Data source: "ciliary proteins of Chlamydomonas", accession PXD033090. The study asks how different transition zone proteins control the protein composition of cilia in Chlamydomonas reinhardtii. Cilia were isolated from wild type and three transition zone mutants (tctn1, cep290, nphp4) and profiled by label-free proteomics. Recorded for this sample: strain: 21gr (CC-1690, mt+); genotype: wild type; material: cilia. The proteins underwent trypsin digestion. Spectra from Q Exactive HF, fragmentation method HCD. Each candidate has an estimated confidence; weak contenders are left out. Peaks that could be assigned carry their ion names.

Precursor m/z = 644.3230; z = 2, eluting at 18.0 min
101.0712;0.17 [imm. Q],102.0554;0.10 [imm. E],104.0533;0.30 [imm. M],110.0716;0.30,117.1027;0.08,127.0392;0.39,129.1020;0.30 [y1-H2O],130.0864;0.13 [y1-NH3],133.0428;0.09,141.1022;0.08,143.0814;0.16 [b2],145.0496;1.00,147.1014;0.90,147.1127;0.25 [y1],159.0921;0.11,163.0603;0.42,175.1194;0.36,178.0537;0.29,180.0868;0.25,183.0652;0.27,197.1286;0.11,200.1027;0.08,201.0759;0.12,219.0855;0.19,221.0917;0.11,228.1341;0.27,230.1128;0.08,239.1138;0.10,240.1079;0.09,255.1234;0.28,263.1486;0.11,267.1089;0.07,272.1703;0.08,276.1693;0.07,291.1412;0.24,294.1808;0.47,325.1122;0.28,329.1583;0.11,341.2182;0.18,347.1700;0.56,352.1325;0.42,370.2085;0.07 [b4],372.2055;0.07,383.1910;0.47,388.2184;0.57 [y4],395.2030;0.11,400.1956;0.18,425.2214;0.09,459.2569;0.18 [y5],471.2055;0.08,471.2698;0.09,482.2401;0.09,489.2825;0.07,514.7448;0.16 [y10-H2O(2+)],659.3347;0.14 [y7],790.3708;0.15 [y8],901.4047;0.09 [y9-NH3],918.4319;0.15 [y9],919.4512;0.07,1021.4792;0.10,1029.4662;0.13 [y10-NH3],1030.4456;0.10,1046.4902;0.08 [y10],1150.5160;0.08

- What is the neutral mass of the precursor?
  A neutral mass of 1286.631 Da follows from (m/z − 1.00728) × 2.

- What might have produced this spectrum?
  AAVQQMAEAPGSK, very strong, 99%

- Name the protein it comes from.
  Sperm-associated antigen 6 (CHLRE_09g394251v5, A0A2K3DEG1), residues 458 to 470.

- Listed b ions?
  b2 and b4.

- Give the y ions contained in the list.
  y1, y4, y5, y7, y8, y9 and y10.

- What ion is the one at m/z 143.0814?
  m/z 143.0814 is assigned as b2, that is, the first 2 residues (AA), charge 1+.